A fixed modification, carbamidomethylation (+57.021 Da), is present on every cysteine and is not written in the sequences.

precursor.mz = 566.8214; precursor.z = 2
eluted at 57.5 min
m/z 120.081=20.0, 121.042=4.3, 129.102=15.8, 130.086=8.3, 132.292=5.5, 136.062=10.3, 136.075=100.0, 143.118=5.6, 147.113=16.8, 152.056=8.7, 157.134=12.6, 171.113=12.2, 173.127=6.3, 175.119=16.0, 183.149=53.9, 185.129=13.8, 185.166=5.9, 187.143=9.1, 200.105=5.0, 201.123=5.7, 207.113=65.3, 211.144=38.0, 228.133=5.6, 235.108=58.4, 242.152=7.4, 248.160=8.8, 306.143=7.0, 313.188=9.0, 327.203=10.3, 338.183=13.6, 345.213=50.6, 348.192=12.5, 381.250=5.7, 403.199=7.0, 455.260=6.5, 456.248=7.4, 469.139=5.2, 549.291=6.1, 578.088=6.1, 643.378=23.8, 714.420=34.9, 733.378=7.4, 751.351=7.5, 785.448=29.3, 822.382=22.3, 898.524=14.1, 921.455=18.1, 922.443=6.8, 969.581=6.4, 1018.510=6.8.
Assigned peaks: 129.102 is y1-H2O | 130.086 is y1-NH3 | 136.075 is immonium Y | 143.118 is internal GL-CO | 147.113 is y1 | 157.134 is internal AL-CO | 171.113 is internal GL | 185.129 is internal AL | 200.105 is internal AAG | 207.113 is a2 | 235.108 is b2 | 242.152 is internal LQ | 248.160 is y2 | 313.188 is y6-H2O++ | 327.203 is y3-H2O | 345.213 is y3 | 348.192 is b3 | 455.260 is y4-H2O | 456.248 is y4-NH3 | 643.378 is y6 | 714.420 is y7 | 785.448 is y8 | 898.524 is y9 | 969.581 is y10
Call: YALAAGLQPTK
Probability correct: 0.99
Elemental formula: C52H85N13O15; Theoretical neutral mass: 1131.6288 Da; Backbone bonds with an ion: 8 of 10; Peptide ends: one end was not made by the enzyme; Order not shown by the fragments: G6-Q8

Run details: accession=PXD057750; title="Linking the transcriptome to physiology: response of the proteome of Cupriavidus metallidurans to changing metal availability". Biological source: Cupriavidus metallidurans CH34. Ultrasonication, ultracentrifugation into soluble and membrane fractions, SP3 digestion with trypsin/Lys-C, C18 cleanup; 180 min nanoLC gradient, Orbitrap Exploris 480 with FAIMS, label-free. Protease used: trypsin. Run on Orbitrap Exploris 480, fragmented with HCD.